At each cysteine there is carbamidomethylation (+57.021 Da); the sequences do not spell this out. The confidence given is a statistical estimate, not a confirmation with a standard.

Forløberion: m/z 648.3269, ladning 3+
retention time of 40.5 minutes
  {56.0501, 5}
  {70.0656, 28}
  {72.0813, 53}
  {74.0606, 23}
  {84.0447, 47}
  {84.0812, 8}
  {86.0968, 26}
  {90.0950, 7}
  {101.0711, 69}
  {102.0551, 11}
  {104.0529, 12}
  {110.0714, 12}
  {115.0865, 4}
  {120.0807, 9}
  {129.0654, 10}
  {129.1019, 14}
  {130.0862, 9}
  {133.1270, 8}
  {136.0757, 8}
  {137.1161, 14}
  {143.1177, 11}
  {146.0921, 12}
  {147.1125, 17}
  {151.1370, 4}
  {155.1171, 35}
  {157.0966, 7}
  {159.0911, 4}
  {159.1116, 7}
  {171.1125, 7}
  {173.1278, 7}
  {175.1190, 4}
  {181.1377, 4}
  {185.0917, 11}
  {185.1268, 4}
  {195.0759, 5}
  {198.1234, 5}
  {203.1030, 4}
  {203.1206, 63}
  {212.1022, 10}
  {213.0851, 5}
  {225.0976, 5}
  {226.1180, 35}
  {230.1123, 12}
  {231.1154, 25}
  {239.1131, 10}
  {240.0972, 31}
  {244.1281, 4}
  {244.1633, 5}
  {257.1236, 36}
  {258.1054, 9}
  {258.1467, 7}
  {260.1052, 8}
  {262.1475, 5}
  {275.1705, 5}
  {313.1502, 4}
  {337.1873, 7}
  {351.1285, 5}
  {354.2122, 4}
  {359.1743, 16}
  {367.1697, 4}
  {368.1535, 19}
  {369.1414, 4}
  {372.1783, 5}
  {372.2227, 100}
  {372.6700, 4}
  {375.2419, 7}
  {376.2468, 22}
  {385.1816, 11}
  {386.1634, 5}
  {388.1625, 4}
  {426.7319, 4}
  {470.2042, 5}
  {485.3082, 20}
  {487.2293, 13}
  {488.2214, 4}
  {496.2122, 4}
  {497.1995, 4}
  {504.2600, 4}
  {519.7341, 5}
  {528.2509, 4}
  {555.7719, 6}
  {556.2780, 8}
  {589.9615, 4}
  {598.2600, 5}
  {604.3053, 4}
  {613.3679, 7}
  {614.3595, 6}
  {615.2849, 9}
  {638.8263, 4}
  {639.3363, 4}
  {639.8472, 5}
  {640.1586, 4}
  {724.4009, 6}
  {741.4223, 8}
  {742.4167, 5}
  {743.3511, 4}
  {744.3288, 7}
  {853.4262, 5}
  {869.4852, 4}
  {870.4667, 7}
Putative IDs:
1) VMQQQQQTTQ[+0.9840]QQLPQK	40%
2) VMQQQQQTTQQ[+0.9840]QLPQK	40%
3) VMQQQQQ[+0.9840]TTQQQLPQK	5%
4) VMQQQQQTTQQQ[+0.9840]LPQK	5%
The site of the modification is ambiguous.
From protein: Splicing factor 3A subunit 1 (SF3A1, Q15459); Neutral mass: 1941.959 Da
What each peak is under the best match: immonium P = 70.07, immonium V = 72.08, y1^2 = 74.06, immonium Q-NH3 = 84.04, immonium K-NH3 = 84.08, immonium L/I = 86.10, immonium Q = 101.07, immonium M = 104.05, y1-H2O = 129.10, y1-NH3 = 130.09, y1 = 147.11, a2 = 203.12, b2 = 231.12, y2-NH3 = 258.15, y2 = 275.17, y3-H2O = 354.21, b3 = 359.17, y3 = 372.22, internal QQQ = 385.18, internal Q[+0.9840]QQ = 386.16, internal MQQ = 388.16, b4-NH3 = 470.20, y4 = 485.31, b4 = 487.23, b5-NH3 = 598.26, y5 = 613.37, b5 = 615.28, y6-NH3 = 724.40, y6 = 741.42, b6 = 743.35, y7 = 870.47

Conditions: Sample from Homo sapiens. Experimental condition: strain: U2OS; material: cells; extract: nuclear fraction; method: SILAC labelling, Q Exactive. Digestion was done with trypsin. The experiment used HCD for fragmentation.